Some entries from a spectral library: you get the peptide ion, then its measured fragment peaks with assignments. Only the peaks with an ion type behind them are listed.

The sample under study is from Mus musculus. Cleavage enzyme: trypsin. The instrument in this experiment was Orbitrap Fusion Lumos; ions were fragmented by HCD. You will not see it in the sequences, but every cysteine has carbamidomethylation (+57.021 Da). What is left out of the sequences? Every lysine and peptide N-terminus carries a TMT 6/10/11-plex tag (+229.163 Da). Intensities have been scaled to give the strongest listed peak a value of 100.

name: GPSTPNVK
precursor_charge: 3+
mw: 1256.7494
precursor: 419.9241
peaks:
  - [184.108, 5, "int(PN-28)"]
  - [212.103, 18, "int(PN)"]
  - [230.170, 57, "tag ion"]
  - [259.197, 6, "a1"]
  - [287.192, 42, "b1"]
  - [335.210, 3, "y4-17^2"]
  - [359.249, 3, "y1-17"]
  - [376.276, 100, "y1"]
  - [384.245, 5, "b2"]
  - [443.282, 21, "a3"]
  - [453.266, 29, "b3-18"]
  - [471.276, 38, "b3"]
  - [475.344, 35, "y2"]
  - [544.329, 42, "a4"]
  - [554.313, 19, "b4-18"]
  - [572.324, 34, "b4"]
  - [572.361, 27, "y3-17"]
  - [589.387, 37, "y3"]
  - [669.413, 8, "y4-17"]
  - [686.440, 8, "y4"]
  - [783.419, 7, "b6"]
P(correct): 0.99

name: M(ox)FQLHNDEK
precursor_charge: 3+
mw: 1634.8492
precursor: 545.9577
peaks:
  - [120.081, 10, "imm F"]
  - [230.170, 69, "tag ion"]
  - [376.276, 61, "y1"]
  - [377.206, 14, "b1"]
  - [436.228, 22, "y5^2"]
  - [460.276, 19, "b2-64"]
  - [487.308, 11, "y2-18"]
  - [505.319, 52, "y2"]
  - [524.274, 11, "b2"]
  - [524.625, 13, "precursor-64^3"]
  - [588.335, 100, "b3-64"]
  - [620.346, 38, "y3"]
  - [652.332, 48, "b3"]
  - [701.418, 67, "b4-64"]
  - [717.363, 23, "y4-17"]
  - [734.388, 90, "y4"]
  - [765.417, 28, "b4"]
  - [871.446, 24, "y5"]
P(correct): 0.99